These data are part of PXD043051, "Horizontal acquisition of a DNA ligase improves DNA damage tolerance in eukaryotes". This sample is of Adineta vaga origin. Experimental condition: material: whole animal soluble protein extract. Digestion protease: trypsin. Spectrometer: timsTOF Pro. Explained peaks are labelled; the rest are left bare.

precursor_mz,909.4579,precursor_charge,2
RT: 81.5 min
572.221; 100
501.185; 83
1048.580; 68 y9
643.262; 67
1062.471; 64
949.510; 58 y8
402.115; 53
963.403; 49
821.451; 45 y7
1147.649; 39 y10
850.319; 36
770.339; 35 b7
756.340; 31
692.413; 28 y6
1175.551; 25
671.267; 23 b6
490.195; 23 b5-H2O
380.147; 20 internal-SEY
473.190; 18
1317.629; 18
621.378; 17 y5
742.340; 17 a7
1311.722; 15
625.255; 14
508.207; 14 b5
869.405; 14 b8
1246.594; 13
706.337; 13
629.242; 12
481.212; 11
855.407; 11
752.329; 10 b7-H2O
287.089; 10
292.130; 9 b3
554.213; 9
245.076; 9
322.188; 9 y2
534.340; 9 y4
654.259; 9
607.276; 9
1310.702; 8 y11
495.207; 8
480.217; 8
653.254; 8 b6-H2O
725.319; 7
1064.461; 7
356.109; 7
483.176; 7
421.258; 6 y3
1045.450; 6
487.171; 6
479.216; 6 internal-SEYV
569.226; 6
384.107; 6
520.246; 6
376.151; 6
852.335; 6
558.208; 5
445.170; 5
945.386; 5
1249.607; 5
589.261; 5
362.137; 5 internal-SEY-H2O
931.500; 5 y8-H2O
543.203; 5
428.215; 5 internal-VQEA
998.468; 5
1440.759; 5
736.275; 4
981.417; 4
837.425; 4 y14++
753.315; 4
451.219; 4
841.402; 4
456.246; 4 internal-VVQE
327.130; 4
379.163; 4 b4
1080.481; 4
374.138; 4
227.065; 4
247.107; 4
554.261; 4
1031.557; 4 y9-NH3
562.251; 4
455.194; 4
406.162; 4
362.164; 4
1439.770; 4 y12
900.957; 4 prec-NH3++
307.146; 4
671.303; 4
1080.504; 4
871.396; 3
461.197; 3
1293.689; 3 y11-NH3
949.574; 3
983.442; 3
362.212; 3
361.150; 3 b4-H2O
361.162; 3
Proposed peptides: {"GSFSEYVVQEASLVFR": "low", "GAYSEYVVQEASLVFR": "low"}
The fragments do not clearly separate these candidates.
Neutral mass: 1816.901 Da